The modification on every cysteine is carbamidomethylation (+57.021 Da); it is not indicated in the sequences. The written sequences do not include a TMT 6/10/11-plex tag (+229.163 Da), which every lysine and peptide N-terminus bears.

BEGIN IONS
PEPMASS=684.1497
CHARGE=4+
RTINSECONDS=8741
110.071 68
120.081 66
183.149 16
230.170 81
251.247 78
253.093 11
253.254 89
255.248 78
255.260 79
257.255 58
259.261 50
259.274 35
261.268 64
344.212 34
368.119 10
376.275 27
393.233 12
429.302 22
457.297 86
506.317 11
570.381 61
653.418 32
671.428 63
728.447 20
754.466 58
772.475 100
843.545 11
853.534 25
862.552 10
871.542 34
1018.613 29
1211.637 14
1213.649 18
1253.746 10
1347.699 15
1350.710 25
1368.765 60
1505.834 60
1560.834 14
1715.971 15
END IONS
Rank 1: NILTTVFPIHDDEYLKK
Conf.: 0.99
Alternative assignments: none
Modified residues: only the fixed ones
Molecular formula: C119[13C]12H208N25[15N]3O34
Calculated monoisotopic mass: 2732.5721 Da
Error: -0.9 ppm
Backbone bonds with an ion: 11 of 16
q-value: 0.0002
From protein: Anoctamin (MGAL_10B083711, A0A8B6EG45)
Precursor neutral mass: 2732.570 Da
Order not fixed by the main ion series: P8-I9, D12-K16
Peak identities: 110.07 imm(H); 120.08 imm(F); 230.17 cleaved tag; 253.09 int HD; 344.21 b1; 368.12 int HDD; 376.28 y1; 429.30 a2; 457.30 b2; 570.38 b3; 653.42 b4-H2O; 671.43 b4; 754.47 b5-H2O; 772.48 b5; 843.55 a6; 853.53 b6-H2O; 871.54 b6; 1018.61 b7; 1253.75 y6; 1368.77 y7; 1505.83 y8; 1715.97 y10

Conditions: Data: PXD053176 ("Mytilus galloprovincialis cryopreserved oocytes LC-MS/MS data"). The sample is from Mytilus galloprovincialis. Experimental condition: material: oocytes; multiplexed conditions: seawater control, DMSO 1.5 M, ethylene glycol 1.5 M, each cryoprotectant with flash freezing or monitored slow freezing; fraction: 7. Digestion enzyme: trypsin. The peptides were measured on LTQ Orbitrap Elite.